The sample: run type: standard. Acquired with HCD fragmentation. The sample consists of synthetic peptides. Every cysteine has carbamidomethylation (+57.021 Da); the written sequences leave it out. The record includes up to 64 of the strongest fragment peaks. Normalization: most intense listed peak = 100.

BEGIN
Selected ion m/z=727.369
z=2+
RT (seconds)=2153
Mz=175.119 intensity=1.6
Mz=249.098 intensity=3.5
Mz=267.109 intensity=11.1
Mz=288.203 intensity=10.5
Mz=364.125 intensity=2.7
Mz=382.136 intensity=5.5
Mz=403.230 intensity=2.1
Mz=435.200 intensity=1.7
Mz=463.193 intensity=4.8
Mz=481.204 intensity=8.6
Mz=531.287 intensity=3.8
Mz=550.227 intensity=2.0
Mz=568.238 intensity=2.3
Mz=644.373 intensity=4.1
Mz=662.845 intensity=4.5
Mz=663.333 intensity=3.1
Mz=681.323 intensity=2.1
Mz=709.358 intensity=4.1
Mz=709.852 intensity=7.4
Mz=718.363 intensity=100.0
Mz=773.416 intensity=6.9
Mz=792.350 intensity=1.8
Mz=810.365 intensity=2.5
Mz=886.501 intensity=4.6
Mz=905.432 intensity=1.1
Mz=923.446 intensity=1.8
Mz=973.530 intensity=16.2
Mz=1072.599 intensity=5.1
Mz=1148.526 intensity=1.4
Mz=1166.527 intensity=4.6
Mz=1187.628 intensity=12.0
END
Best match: EHDVSLEIQDLR
Est. probability: 0.99
Modified residues: none; Molecular formula: C61H100N18O23; Bonds covered: 11 of 11; Stretches of unproven order: none
Peak identities: 718.363 parent-H2O^2+; 973.530 y(8); 1187.628 y(10); 267.109 b(2); 288.203 y(2); 481.204 b(4); 773.416 y(6); 382.136 b(3); 1072.599 y(9); 463.193 b(4)-H2O; 1166.527 b(10); 886.501 y(7); 662.845 y(11)^2+; 644.373 y(5); 531.287 y(4); 249.098 b(2)-H2O; 364.125 b(3)-H2O; 810.365 b(7); 568.238 b(5); 403.230 y(3); 681.323 b(6); 550.227 b(5)-H2O; 923.446 b(8); 792.350 b(7)-H2O; 175.119 y(1); 1148.526 b(10)-H2O; 905.432 b(8)-H2O